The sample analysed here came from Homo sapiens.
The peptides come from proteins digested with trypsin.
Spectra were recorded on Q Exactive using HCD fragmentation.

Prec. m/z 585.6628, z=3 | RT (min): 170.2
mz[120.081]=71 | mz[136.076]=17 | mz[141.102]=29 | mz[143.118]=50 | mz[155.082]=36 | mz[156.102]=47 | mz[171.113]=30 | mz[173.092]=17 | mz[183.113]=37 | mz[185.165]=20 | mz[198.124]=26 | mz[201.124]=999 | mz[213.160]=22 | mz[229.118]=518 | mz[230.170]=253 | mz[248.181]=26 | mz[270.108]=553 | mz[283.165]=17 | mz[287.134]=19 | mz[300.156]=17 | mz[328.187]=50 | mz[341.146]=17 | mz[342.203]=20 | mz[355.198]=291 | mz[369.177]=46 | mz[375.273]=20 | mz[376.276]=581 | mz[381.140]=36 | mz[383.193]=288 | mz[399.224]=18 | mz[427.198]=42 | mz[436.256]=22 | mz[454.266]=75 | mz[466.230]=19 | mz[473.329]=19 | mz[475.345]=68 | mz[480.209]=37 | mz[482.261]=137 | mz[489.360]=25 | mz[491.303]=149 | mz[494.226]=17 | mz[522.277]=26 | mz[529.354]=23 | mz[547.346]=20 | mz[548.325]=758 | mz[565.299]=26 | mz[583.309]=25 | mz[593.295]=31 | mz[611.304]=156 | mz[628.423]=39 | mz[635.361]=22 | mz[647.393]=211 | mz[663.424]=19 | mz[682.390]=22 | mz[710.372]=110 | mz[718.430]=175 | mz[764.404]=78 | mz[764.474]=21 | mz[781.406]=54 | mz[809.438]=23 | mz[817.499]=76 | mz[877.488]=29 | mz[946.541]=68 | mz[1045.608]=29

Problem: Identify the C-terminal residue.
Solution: K = lysine.

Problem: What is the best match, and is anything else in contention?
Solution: DIVPGDIVEVAVGDK(tmt)
Conf.: almost certain
Also possible: none

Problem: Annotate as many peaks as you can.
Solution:
- 143.12: internal VA-CO
- 155.08: internal PG
- 171.11: internal VA
- 185.17: internal IV-CO
- 201.12: a2
- 213.16: internal IV
- 229.12: b2
- 230.17: whole tag
- 270.11: internal PGD
- 300.16: internal EVA
- 328.19: b3
- 342.20: internal IVE
- 369.18: internal VPGD
- 376.28: y1
- 383.19: internal PGDI
- 399.22: internal VEVA
- 454.27: a5
- 482.26: b5
- 491.30: y2
- 548.33: y3
- 611.30: internal PGDIVE
- 647.39: y4
- 710.37: b7
- 718.43: y5
- 809.44: b8
- 817.50: y6
- 946.54: y7
- 1045.61: y8

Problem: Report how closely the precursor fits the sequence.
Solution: From the calculated m/z, 585.6628, an error of +0.1 ppm follows.

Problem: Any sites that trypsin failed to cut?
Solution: No site was missed.

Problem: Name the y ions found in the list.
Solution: y1, y2, y3, y4, y5, y6, y7 and y8.

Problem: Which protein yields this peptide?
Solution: Sarcoplasmic/endoplasmic reticulum calcium ATPase 1 (ATP2A1, O14983), residues 144 to 158 (other genes whose proteins hold it: 1).